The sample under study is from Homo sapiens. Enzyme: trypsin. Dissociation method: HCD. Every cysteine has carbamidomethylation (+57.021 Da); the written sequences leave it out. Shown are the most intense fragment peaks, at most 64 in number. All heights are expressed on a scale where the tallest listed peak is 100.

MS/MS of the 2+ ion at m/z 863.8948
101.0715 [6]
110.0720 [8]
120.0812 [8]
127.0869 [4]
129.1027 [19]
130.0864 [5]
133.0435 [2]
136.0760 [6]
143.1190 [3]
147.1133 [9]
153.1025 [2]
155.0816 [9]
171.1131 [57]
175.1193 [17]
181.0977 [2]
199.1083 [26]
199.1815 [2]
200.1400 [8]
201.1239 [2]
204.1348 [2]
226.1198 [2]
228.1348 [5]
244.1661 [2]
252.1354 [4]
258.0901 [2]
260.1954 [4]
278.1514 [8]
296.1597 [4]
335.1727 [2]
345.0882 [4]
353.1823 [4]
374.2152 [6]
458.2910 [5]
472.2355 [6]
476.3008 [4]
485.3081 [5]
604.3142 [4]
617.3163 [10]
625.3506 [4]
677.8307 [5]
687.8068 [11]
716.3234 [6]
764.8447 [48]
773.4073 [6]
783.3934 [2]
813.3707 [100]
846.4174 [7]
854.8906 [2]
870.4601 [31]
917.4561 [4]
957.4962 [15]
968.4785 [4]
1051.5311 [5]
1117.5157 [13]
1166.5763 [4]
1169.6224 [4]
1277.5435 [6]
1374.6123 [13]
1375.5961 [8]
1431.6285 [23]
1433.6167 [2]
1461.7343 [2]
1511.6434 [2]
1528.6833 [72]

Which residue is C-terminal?
That is arginine (R).

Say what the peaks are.
175.12 [y1], 374.22 [y3], 617.32 [y5], 773.41 [y7], 870.46 [y8], 957.50 [y9], 1117.52 [y10], 1277.54 [y11], 1374.61 [y12], 687.81 [y12++], 1431.63 [y13], 716.32 [y13++], 1528.68 [y14], 764.84 [y14++], 813.37 [y15++], 199.11 [b2], 296.16 [b3], 353.18 [b4], 1511.64 [y14-NH3], 181.10 [b2-H2O], 278.15 [b3-H2O], 335.17 [b4-H2O], 171.11 [a2], 854.89 [precursor-H2O++], 127.09 [internal-PG-CO], 155.08 [internal-PG], 252.14 [internal-PPG], 258.09 [internal-PC], 101.07 [immonium Q], 133.04 [immonium C(cam)]

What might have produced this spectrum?
* TPPGPCCSPGVGWAQR (prob. 99%)

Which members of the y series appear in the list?
y1, y3, y5, y7, y8, y9, y10, y11, y12, y13, y14 and y15.